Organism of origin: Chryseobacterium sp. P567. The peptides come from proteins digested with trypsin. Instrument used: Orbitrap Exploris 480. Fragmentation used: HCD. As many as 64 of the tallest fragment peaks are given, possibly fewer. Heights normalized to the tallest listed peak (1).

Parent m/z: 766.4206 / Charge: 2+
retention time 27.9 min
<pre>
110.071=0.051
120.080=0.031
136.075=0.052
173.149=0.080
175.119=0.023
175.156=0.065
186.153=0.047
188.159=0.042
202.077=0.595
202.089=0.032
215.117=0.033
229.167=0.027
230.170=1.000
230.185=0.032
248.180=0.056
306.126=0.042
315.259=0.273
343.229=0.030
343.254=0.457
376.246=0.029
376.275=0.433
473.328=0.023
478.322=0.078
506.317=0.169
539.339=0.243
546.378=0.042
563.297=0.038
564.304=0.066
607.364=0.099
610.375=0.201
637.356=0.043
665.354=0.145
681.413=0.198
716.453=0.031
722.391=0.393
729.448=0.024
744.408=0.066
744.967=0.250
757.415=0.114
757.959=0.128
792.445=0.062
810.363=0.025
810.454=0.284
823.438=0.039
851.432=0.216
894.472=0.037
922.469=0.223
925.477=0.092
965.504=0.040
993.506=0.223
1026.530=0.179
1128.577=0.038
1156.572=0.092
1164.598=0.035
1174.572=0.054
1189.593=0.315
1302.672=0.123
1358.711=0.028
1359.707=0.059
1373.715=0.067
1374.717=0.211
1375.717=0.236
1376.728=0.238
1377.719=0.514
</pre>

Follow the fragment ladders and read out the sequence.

The precursor at m/z 766.4206, charge 2+, has a neutral mass of 1530.827 Da.

y series, reading in from the C-terminus, initial value water plus a proton (19.018):
y1 376.275: +357.257 = K(+229.16)
y2 539.339: +163.064 = Y
y3 610.375: +71.036 = A
y4 681.413: +71.038 = A
y5 810.454: +129.041 = E
y6 925.477: +115.023 = D
y7 1026.530: +101.053 = T
y8 1189.593: +163.063 = Y
From the last y ion to the intact peptide (MH+): 342.24 = L/I with the terminal +229.16

The b series goes from the N-terminus, and its starting value is a proton (1.007):
b1 343.254: +342.247 = L/I with the terminal +229.16
b2 506.317: +163.063 = Y
b3 607.364: +101.047 = T
b4 722.391: +115.027 = D
b5 851.432: +129.041 = E
b6 922.469: +71.037 = A
b7 993.506: +71.037 = A
b8 1156.572: +163.066 = Y
Interval from the last b ion to the full peptide (MH+ less H2O): 357.25 = K(+229.16)

Calculated mass 1530.834 Da; matched peptide (tmt)-LYTDEAAYK(tmt). The ladders do not distinguish L from I.

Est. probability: 0.99
Annotated peaks:
376.28  y1
539.34  y2
610.38  y3
681.41  y4
810.45  y5
925.48  y6
1026.53  y7
1189.59  y8
343.25  b1
506.32  b2
607.36  b3
722.39  b4
851.43  b5
922.47  b6
993.51  b7
1156.57  b8
792.45  y5-H2O
315.26  a1
478.32  a2
823.44  a5
894.47  a6
1128.58  a8
757.42  precursor-H2O 2+
136.08  Imm-Y
230.17  whole tag